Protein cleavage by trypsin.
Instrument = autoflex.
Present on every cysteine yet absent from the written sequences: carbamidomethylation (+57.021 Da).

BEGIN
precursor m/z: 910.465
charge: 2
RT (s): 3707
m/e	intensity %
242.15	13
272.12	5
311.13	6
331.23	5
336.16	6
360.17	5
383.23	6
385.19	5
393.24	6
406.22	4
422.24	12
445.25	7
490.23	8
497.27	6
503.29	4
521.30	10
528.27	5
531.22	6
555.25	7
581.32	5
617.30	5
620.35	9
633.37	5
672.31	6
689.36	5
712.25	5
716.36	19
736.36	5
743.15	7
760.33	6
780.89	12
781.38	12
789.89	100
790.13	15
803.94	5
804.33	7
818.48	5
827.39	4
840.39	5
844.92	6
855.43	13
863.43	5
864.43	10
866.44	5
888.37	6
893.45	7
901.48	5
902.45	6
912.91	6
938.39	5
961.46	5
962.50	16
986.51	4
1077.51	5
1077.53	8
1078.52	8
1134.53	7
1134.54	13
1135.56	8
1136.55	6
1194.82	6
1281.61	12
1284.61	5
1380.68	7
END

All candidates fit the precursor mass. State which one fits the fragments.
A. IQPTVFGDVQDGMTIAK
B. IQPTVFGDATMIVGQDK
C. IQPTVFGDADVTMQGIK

A: IQPTVFGDVQDGMTIAK.

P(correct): 0.99
Assigned peaks:
m/z 331.23: y3
m/z 620.35: y6
m/z 863.43: y8
m/z 962.50: y9
m/z 1077.53: y10
m/z 1134.54: y11
m/z 1281.61: y12
m/z 1380.68: y13
m/z 789.89: y15++
m/z 242.15: b2
m/z 780.89: y15-H2O++
m/z 781.38: y15-NH3++
m/z 844.92: y16-H2O++
m/z 422.24: b4-H2O
m/z 521.30: b5-H2O
m/z 272.12: int GDV
m/z 445.25: int PTVF